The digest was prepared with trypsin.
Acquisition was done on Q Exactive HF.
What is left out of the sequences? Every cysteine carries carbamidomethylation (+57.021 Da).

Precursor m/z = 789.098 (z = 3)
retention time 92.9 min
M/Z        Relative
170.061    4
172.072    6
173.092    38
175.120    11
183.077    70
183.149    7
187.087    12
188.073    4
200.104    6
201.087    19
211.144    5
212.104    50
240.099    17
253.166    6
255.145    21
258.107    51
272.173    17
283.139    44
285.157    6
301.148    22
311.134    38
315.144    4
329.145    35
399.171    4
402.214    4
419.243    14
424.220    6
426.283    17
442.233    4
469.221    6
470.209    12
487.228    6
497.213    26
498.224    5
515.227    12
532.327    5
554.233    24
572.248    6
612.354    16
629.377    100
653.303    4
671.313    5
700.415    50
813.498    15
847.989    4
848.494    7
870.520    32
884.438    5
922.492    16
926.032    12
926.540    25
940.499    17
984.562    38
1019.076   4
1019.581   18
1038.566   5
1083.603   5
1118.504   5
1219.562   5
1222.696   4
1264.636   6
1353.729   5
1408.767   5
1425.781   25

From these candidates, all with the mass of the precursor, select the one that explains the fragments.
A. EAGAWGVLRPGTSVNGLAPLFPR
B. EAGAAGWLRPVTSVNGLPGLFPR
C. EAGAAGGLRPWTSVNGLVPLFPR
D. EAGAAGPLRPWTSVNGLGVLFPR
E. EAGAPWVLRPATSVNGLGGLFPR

A - EAGAWGVLRPGTSVNGLAPLFPR. Count of matched b and y ions: 20 for A, 8 for B, 10 for C, 8 for D and 8 for E.

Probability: 99%
Interpreted peaks:
* 172.072 = int NG
* 173.092 = a2
* 175.120 = y1
* 183.077 = b2-H2O
* 183.149 = int PL-CO
* 200.104 = int AGA
* 201.087 = b2
* 211.144 = int PL
* 240.099 = b3-H2O
* 255.145 = y2-NH3
* 258.107 = b3
* 272.173 = y2
* 285.157 = int NGL
* 301.148 = a4
* 311.134 = b4-H2O
* 315.144 = int GAW
* 329.145 = b4
* 402.214 = y3-NH3
* 419.243 = y3
* 426.283 = int GVLR
* 442.233 = int PGTSV
* 487.228 = a5
* 497.213 = b5-H2O
* 515.227 = b5
* 532.327 = y4
* 554.233 = b6-H2O
* 572.248 = b6
* 612.354 = y5-NH3
* 629.377 = y5
* 653.303 = b7-H2O
* 671.313 = b7
* 700.415 = y6
* 813.498 = y7
* 847.989 = y16^2
* 848.494 = y16^2 iso1
* 870.520 = y8
* 922.492 = b9-H2O
* 926.032 = y18^2
* 926.540 = y18^2 iso1
* 940.499 = b9
* 984.562 = y9
* 1019.076 = y19^2
* 1038.566 = b21-H2O^2
* 1264.636 = b13-H2O
* 1408.767 = y14-NH3
* 1425.781 = y14